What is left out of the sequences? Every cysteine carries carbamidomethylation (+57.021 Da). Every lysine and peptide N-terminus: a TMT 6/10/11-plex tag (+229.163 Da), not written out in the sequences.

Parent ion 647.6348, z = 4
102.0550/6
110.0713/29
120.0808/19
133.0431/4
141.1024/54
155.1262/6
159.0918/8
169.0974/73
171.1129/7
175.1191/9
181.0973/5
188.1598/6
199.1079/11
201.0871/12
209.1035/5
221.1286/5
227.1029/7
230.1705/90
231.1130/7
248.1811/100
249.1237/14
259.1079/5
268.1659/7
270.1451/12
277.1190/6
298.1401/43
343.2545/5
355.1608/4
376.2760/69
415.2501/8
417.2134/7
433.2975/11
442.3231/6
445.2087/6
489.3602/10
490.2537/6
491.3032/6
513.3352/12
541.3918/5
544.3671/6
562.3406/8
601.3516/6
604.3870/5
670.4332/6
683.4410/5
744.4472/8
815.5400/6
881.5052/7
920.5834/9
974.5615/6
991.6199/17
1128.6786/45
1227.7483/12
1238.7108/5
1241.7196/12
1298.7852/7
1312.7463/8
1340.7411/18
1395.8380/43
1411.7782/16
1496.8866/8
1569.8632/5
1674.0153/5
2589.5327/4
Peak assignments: y1 (376.2760), y3 (544.3671), y10 (1674.0153), b2 (415.2501), b4 (601.3516), imm E (102.0550), imm C(cam) (133.0431), whole tag (230.1705)
First choice: ANVSVVDLTCRLEKPAK, probability 50%

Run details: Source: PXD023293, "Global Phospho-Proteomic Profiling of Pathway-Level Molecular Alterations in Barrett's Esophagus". Organism of origin: Homo sapiens. Conditions of this sample: material: esophageal biopsy; multiplexed: Barrett's esophagus, paired adjacent normal and non-Barrett's control biopsies. The protease here was trypsin. Instrument | Q Exactive HF-X. Fragment m/z values are singly charged equivalents where a charge could be assigned, and as recorded otherwise.